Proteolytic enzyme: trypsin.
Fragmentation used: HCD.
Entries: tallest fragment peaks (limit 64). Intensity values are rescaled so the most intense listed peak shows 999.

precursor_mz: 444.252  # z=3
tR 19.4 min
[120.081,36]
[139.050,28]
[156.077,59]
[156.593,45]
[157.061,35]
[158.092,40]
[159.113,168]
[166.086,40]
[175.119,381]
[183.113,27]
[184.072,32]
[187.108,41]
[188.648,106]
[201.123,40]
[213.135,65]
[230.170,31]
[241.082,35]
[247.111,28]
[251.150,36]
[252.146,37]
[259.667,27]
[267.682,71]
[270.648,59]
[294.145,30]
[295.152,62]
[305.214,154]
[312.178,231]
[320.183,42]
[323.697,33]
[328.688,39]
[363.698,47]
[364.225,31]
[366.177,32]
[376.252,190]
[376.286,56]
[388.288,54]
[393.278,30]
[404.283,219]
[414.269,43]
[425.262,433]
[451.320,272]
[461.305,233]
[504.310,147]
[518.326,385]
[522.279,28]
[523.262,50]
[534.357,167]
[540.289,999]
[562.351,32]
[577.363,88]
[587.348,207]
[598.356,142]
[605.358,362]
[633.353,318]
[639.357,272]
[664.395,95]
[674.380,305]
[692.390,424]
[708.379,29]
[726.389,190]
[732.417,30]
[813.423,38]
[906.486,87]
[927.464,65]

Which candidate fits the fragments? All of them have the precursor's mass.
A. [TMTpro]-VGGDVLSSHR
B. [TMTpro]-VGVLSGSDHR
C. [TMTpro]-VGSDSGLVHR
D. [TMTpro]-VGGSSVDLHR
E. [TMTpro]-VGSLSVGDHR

Pick D, [TMTpro]-VGGSSVDLHR.

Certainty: 0.99
Peak annotations: y2^2 = 156.59, y1-17 = 158.09, internal SV-28 = 159.11, y1 = 175.12, internal SV = 187.11, y3^2 = 213.14, internal LH = 251.15, y4^2 = 270.65, y2-17 = 295.15, tag ion = 305.21, y2 = 312.18, y5^2 = 320.18, y6^2 = 363.70, internal DLH = 366.18, a1 = 376.29, b1 = 404.28, y3 = 425.26, b2 = 461.31, b3 = 518.33, y4-18 = 522.28, y4-17 = 523.26, y4 = 540.29, a4 = 577.36, b4-18 = 587.35, b4 = 605.36, y5 = 639.36, a5 = 664.40, b5-18 = 674.38, b5 = 692.39, y6-18 = 708.38, y6 = 726.39, y7 = 813.42, b7 = 906.49, y9 = 927.46